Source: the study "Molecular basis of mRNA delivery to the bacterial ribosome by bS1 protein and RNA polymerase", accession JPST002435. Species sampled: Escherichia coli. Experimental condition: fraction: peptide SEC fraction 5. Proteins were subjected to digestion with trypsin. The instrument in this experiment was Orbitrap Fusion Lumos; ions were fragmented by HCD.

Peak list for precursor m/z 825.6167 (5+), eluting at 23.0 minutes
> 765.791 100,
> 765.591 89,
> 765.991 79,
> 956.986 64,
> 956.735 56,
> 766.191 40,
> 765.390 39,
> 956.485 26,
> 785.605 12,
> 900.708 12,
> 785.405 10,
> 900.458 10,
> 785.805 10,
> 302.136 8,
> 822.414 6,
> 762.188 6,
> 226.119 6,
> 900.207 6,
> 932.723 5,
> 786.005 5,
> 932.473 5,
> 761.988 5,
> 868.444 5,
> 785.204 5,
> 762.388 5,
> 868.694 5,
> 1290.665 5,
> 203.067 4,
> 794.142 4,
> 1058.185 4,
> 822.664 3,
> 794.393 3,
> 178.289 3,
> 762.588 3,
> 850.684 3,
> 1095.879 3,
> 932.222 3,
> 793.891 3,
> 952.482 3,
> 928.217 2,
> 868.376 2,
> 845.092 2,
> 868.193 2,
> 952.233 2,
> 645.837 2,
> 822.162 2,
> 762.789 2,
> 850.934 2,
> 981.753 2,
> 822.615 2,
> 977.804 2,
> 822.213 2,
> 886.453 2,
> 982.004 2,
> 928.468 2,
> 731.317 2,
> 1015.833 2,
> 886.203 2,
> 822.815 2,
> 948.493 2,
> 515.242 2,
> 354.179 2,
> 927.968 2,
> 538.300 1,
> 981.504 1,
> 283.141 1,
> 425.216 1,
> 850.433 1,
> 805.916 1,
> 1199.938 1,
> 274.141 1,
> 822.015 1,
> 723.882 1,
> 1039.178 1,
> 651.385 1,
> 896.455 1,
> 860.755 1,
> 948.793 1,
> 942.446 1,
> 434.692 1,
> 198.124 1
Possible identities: {"SDVPQGAAILGAISGAHHVHQMAEHYGVPVILHTDHC(+57.02)AK": "90%"}
Modifications: carbamidomethylation on C37; Mass error: +4.9 ppm; Share of listed intensity explained: 54%; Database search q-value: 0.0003; From protein: Fructose-bisphosphate aldolase class 2 (fbaA, P0AB72); Location: 76-114; Protein's organism: Escherichia coli
Peak assignments:
203.07 → b2
274.14 → a3
302.14 → b3
434.69 → y7²⁺
515.24 → y4
645.84 → y11²⁺
723.88 → y13²⁺
731.32 → y6
765.39 → y36⁵⁺
765.59 → y36⁵⁺ 13C
765.79 → y36⁵⁺ 13C2
765.99 → y36⁵⁺ 13C3
785.20 → y37⁵⁺
785.41 → y37⁵⁺ 13C
785.61 → y37⁵⁺ 13C2
785.81 → y37⁵⁺ 13C3
822.02 → precursor-H2O⁵⁺
822.21 → precursor-NH3⁵⁺
822.41 → precursor-NH3⁵⁺ 13C
822.62 → precursor-NH3⁵⁺ 13C2
822.82 → precursor-NH3⁵⁺ 13C3
868.38 → y7
948.79 → y25³⁺
1039.18 → y28³⁺
1058.19 → y29³⁺
1095.88 → y30³⁺
1199.94 → y34³⁺
1290.67 → y11